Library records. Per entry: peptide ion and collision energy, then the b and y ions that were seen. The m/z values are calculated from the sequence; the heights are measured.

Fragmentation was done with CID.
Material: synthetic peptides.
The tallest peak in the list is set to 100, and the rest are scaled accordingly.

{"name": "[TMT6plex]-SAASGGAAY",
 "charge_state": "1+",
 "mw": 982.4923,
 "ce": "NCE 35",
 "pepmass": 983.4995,
 "mz": [317.202, 388.239, 459.276, 546.308, 603.330, 660.351, 731.389, 802.426],
 "intensity": [4, 10, 19, 17, 14, 32, 82, 100],
 "ion": ["b1", "b2", "b3", "b4", "b5", "b6", "b7", "b8"]}

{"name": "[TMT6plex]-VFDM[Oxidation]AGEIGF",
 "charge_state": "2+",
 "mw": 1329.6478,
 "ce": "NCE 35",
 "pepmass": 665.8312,
 "mz": [223.108, 336.192, 465.234, 476.307, 522.256, 591.334, 593.293, 738.369, 809.406, 855.355, 866.428, 995.471, 1108.555, 1165.576],
 "intensity": [6, 19, 2, 3, 3, 6, 3, 8, 17, 2, 5, 100, 14, 5],
 "ion": ["y2", "y3", "y4", "b2", "y5", "b3", "y6", "b4", "b5", "y8", "b6", "b7", "b8", "b9"]}

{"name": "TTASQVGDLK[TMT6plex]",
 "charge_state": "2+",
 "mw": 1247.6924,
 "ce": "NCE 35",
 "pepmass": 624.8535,
 "mz": [274.140, 361.172, 376.276, 380.742, 444.771, 488.287, 489.360, 523.806, 574.330, 588.299, 604.387, 645.320, 661.408, 760.477, 873.431, 888.535, 975.567, 1046.604],
 "intensity": [3, 3, 52, 1, 4, 4, 38, 18, 6, 31, 21, 5, 100, 51, 20, 5, 9, 3],
 "ion": ["b3", "b4", "y1", "y5(2+)", "y6(2+)", "y7(2+)", "y2", "y8(2+)", "y9(2+)", "b6", "y3", "b7", "y4", "y5", "b9", "y6", "y7", "y8"]}

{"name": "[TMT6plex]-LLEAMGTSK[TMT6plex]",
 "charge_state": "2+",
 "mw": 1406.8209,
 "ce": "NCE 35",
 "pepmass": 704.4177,
 "mz": [343.254, 376.276, 456.338, 463.308, 564.355, 585.381, 621.377, 656.418, 752.417, 787.459, 823.455, 844.480, 945.528, 952.497, 1032.560, 1065.581],
 "intensity": [59, 21, 47, 29, 21, 99, 89, 63, 59, 56, 100, 20, 21, 75, 10, 90],
 "ion": ["b1", "y1", "b2", "y2", "y3", "b3", "y4", "b4", "y5", "b5", "y6", "b6", "b7", "y7", "b8", "y8"]}

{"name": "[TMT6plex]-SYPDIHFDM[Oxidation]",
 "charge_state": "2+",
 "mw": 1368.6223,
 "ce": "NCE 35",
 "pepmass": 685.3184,
 "mz": [281.080, 317.202, 428.149, 471.748, 480.266, 545.282, 565.208, 577.318, 602.795, 678.292, 692.345, 805.429, 890.371, 942.488, 1053.435, 1089.557, 1204.584],
 "intensity": [3, 4, 19, 47, 18, 40, 23, 2, 98, 45, 100, 49, 5, 31, 1, 4, 1],
 "ion": ["y2", "b1", "y3", "b6(2+)", "b2", "b7(2+)", "y4", "b3", "b8(2+)", "y5", "b4", "b5", "y7", "b6", "y8", "b7", "b8"]}